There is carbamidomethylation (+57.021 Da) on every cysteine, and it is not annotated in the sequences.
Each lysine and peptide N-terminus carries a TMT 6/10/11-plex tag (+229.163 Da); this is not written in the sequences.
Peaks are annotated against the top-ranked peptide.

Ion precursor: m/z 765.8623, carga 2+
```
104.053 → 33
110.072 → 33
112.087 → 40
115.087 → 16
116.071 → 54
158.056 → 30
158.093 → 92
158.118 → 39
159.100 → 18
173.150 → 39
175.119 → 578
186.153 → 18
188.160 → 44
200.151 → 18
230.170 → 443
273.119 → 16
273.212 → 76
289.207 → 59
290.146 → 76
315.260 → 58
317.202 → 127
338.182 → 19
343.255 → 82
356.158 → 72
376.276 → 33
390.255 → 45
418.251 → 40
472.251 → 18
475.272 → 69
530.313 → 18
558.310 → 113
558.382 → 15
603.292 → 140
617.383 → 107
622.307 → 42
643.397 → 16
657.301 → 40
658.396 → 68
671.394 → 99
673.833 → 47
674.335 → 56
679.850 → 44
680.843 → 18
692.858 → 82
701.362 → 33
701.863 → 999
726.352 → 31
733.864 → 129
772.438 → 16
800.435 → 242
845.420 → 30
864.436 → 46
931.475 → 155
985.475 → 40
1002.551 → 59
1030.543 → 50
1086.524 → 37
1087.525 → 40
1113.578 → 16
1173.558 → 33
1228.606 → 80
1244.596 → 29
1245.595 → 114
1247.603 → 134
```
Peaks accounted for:
y1 +R 175.12
y2 +D 290.15
b1 +S 317.20
b2 +T 418.25
b3 +G 475.27
b4 +M(+15.99) 622.31
b6 +IE 864.44
y1-NH3 158.09
y2-NH3 273.12
y5-CH4SO 603.29
y7-CH4SO 845.42
b4-CH4SO 558.31
b5-CH4SO 671.39
b6-CH4SO 800.44
a1 289.21
a2 390.26
parent-CH4SO²⁺ 733.86
Imm-M 104.05
Imm-R-NH3 112.09
whole tag 230.17
Best candidate: STGM(+15.99)IEM(+15.99)VMDR (prob. 0.80); alternatively STGM(+15.99)IEMVM(+15.99)DR (prob. 0.20)
The peaks do not settle the modification site.
Protein match: Myomesin 2 (Myom2, Q14BI5) | Location: 1069-1079

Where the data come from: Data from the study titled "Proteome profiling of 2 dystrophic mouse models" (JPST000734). Source organism: Mus musculus. The sample: strain: C57BL/6 background; material: tibialis anterior muscle; health: mixed: healthy and Duchenne muscular dystrophy models; time: 80 weeks of age; multiplexed genotypes: wild type, mdx, mdx52 (3 mice each); fraction: IEF fraction 18. Digestion was done with trypsin. The fragmentation method was HCD, and the measurements were made on Q Exactive.